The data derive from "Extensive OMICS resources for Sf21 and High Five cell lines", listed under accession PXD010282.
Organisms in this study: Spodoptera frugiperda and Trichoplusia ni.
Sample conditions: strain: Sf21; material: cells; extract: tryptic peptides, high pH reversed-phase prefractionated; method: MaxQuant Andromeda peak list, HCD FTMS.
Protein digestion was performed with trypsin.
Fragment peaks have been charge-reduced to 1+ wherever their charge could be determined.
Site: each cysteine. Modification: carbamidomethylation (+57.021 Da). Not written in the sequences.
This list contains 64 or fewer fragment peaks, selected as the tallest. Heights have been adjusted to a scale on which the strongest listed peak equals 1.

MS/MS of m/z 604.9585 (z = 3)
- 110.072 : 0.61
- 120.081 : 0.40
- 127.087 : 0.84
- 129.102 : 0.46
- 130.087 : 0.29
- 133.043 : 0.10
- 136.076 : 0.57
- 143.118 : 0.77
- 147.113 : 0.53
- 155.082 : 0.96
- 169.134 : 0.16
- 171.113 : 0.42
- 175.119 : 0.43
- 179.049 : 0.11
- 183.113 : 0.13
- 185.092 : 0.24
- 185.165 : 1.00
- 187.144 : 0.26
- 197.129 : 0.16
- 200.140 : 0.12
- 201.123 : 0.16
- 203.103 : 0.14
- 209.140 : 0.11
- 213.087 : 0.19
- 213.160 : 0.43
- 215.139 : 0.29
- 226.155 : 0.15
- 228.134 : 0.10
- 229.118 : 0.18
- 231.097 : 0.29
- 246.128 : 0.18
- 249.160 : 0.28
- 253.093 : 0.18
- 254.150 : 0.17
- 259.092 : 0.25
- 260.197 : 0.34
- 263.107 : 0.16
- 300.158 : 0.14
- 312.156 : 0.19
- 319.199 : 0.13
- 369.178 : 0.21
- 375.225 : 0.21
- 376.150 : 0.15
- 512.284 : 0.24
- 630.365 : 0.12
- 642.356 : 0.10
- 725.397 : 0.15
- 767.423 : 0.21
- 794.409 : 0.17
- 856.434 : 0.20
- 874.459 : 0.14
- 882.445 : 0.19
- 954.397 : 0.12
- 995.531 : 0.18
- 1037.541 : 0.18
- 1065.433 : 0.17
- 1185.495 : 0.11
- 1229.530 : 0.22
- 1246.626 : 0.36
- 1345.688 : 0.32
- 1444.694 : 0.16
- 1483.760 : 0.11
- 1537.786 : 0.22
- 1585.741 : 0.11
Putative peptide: GPVDPSTGM[+15.9949]VMNVHDLK, probability 0.95
Modified residues: oxidation on M9; Formula: C76H125N21O26S2; Monoisotopic mass: 1811.8546 Da; Share of listed intensity explained: 34%; Bond coverage: 9 of 16; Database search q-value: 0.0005; Protein's organism: Spodoptera frugiperda; Measured neutral mass: 1811.854 Da; Residues whose order the peaks leave open: G1-P2, P5-V10, N12-V13
Labelled peaks: {"110.07": "imm H", "127.09": "a(2)", "129.10": "y(1)-18", "130.09": "y(1)-17", "147.11": "y(1)", "155.08": "b(2)", "226.16": "a(3)", "254.15": "b(3)", "260.20": "y(2)", "312.16": "int. PVD", "369.18": "b(4)", "375.23": "y(3)", "512.28": "y(4)", "725.40": "y(6)", "856.43": "y(7)", "1185.50": "b(12)-17", "1444.69": "y(13)"}